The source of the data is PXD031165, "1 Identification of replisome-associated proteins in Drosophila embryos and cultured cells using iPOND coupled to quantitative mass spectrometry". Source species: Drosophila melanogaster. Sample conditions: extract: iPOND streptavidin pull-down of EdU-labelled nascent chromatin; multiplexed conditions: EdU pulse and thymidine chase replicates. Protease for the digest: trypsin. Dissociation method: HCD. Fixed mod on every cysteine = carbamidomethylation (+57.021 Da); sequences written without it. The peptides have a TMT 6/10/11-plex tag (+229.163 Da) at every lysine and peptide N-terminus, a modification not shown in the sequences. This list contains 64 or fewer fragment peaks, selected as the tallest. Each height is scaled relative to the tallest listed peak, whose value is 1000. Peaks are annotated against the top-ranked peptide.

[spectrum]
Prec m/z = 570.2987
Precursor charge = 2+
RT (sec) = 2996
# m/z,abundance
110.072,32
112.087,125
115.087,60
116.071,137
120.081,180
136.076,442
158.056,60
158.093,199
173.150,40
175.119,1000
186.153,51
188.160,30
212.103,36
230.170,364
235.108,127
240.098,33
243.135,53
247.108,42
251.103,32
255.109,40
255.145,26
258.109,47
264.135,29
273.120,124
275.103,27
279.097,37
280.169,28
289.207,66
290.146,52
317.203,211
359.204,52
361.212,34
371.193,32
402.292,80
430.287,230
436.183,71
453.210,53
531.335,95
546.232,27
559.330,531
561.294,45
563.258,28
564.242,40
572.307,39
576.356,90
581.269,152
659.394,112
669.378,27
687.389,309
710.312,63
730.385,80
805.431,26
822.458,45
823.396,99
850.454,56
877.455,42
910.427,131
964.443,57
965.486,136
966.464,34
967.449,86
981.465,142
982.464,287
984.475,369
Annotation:
m/z 175.119: y(1)
m/z 290.146: y(2)
m/z 453.210: y(3)
m/z 581.269: y(4)
m/z 710.312: y(5)
m/z 823.396: y(6)
m/z 317.203: b(1)
m/z 430.287: b(2)
m/z 559.330: b(3)
m/z 687.389: b(4)
m/z 850.454: b(5)
m/z 965.486: b(6)
m/z 158.093: y(1)-17
m/z 273.120: y(2)-17
m/z 436.183: y(3)-17
m/z 563.258: y(4)-18
m/z 564.242: y(4)-17
m/z 669.378: b(4)-18
m/z 289.207: a(1)
m/z 402.292: a(2)
m/z 531.335: a(3)
m/z 659.394: a(4)
m/z 822.458: a(5)
m/z 561.294: prec-18^2
m/z 240.098: internal EQ-18
m/z 243.135: internal LE
m/z 251.103: internal YD-28
m/z 258.109: internal EQ
m/z 279.097: internal YD
m/z 371.193: internal LEQ
m/z 112.087: immonium R-17
m/z 136.076: immonium Y
m/z 230.170: tag ion
Match: SLEQYDR (99%)
Mods: only the fixed ones | Calculated monoisotopic mass: 1138.5821 Da | Precursor error: +0.6 ppm | Bonds covered: 6 of 6 | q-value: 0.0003 | Observed mass: 1138.583 Da | Order taken from the database: none